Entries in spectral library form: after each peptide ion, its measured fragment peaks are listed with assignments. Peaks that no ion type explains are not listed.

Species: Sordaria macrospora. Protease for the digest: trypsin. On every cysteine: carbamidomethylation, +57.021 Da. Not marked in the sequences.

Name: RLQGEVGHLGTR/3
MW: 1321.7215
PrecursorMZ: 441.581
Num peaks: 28
110.07 66 Imm-H
112.09 3 Imm-R-NH3
158.09 4 y1-NH3
167.09 6 internal-GH-CO
175.12 13 y1
195.09 8 internal-GH
223.15 3 internal-HL-CO
251.15 4 internal-HL
333.19 46 y3
370.21 7 y7²⁺
398.25 6 b3
429.25 4 y4-NH3
439.24 12 b8²⁺
446.27 71 y4
455.27 11 b4
556.32 10 a5
567.29 5 b5-NH3
583.33 44 y5
584.31 62 b5
640.35 47 y6
655.39 8 a6
683.38 13 b6
712.41 10 a7
723.38 5 b7-NH3
739.42 4 y7
740.41 76 b7
877.47 5 b8
1322.73 100 precursor
Estimated confidence: near certain, 99%

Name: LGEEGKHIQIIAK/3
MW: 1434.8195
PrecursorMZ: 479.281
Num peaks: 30
102.06 7 Imm-E
129.10 44 y1-H2O
130.09 18 y1-NH3
143.12 11 a2
147.11 29 y1
159.08 8 internal-GE-CO
171.11 22 b2
186.12 11 internal-GK
187.07 17 internal-GE
200.14 9 y2-H2O
218.15 42 y2
331.23 17 y3
441.59 8 y12³⁺
444.32 11 y4
492.29 7 internal-HIQI
496.76 27 b9²⁺
504.32 18 y9²⁺
568.84 18 y10²⁺
572.38 15 y5
633.36 12 y11²⁺
661.88 100 y12²⁺
685.46 20 y6
733.36 10 b7-H2O
751.37 11 b7
822.52 49 y7
992.52 16 b9
1105.60 36 b10
1118.67 26 y10-H2O
1247.71 22 y11-H2O
1304.73 18 y12-H2O
Estimated confidence: near certain, 99%

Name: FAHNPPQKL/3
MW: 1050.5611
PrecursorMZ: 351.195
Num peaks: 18
84.04 7 Imm-Q-NH3
84.08 21 Imm-K-NH3
86.10 32 Imm-L/I
87.06 9 Imm-N
110.07 26 Imm-H
120.08 100 Imm-F
132.10 5 y1
209.10 21 internal-AH
226.12 13 internal-PQ
252.11 14 internal-HN
260.20 15 y2
354.21 4 internal-PQK
356.17 20 b3
453.19 4 b4-NH3
470.22 12 b4
485.31 19 y4
582.36 29 y5
696.40 8 y6
Estimated confidence: near certain, 99%

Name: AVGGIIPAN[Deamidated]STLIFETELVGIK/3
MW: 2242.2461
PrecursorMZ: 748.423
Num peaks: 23
171.11 14 b2
228.13 17 b3
249.12 7 internal-FE-CO
277.12 9 internal-FE
284.12 10 internal-PAN[Deamidated]
285.16 14 b4
317.22 33 y3
370.24 23 a5
371.15 9 internal-PAN[Deamidated]S
398.24 39 b5
416.29 20 y4
483.33 16 a6
511.32 27 b6
529.37 15 y5
658.41 14 y6
759.46 46 y7
870.49 9 y8-H2O
888.50 45 y8
964.50 15 b11-H2O
982.51 10 b11
1035.57 100 y9
1095.60 18 b12
1148.66 24 y10
Estimated confidence: very likely, 90%

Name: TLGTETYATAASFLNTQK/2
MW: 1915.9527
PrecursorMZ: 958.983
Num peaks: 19
136.07 40 Imm-Y
147.11 11 y1
159.08 11 internal-GT
171.11 10 internal-LG
187.14 53 a2
215.14 28 b2
244.16 10 a3
254.15 9 b3-H2O
258.14 10 y2-NH3
272.16 12 b3
376.22 12 y3
473.24 9 y4-NH3
484.24 12 b5-H2O
490.26 25 y4
837.44 27 y7
908.47 55 y8
979.51 54 y9
1151.61 100 y11
1314.64 12 b13
Estimated confidence: near certain, 99%